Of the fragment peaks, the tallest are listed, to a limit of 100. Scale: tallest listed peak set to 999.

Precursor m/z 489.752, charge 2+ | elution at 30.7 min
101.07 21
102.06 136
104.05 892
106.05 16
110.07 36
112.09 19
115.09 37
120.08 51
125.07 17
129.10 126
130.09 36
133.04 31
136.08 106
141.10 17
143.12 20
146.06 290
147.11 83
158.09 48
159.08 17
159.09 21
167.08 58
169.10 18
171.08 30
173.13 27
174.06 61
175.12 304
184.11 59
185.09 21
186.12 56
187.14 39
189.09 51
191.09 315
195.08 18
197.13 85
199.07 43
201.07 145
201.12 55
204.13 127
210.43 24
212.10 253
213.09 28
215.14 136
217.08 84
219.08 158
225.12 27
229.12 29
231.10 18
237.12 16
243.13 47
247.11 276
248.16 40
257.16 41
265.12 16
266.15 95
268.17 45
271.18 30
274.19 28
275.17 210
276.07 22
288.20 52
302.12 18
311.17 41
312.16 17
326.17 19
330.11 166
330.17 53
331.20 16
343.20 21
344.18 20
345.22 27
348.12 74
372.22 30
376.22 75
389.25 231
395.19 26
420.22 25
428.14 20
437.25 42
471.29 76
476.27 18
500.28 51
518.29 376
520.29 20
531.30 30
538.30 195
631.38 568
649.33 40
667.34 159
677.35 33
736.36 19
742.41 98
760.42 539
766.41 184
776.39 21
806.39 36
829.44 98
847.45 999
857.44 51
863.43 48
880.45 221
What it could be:
#1 MSELETLR (99%)
Modified residues: none | Source protein: Vinculin (LOC116293823, A0A6P8HPZ5) | Precursor neutral mass: 977.489 Da | Specificity: one end was not made by the enzyme | Residues whose order the peaks leave open: none
Identified fragments: 175.12 -> y1 +R; 288.20 -> y2 +L; 389.25 -> y3 +T; 518.29 -> y4 +E; 631.38 -> y5 +L; 760.42 -> y6 +E; 847.45 -> y7 +S; 219.08 -> b2 +MS; 348.12 -> b3 +E; 158.09 -> y1-NH3; 271.18 -> y2-NH3; 372.22 -> y3-NH3; 500.28 -> y4-H2O; 742.41 -> y6-H2O; 829.44 -> y7-H2O; 201.07 -> b2-H2O; 330.11 -> b3-H2O; 191.09 -> a2; 187.14 -> internal TL-CO; 189.09 -> internal SE-CO; 197.13 -> internal TL-H2O; 199.07 -> internal SE-H2O; 213.09 -> internal ET-H2O; 215.14 -> internal TL; 217.08 -> internal SE; 225.12 -> internal EL-H2O; 231.10 -> internal ET; 243.13 -> internal EL; 312.16 -> internal SEL-H2O; 326.17 -> internal LET-H2O; 330.17 -> internal SEL; 344.18 -> internal LET; 102.06 -> immonium E; 104.05 -> immonium M; 112.09 -> immonium R-NH3

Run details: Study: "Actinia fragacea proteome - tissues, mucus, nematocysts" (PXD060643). The biological source of the sample is Actinia fragacea. Sample details: extract: SDT buffer protein extract, trypsin digest. Proteolysis was carried out with trypsin. Which instrument and fragmentation? Q Exactive HF and HCD.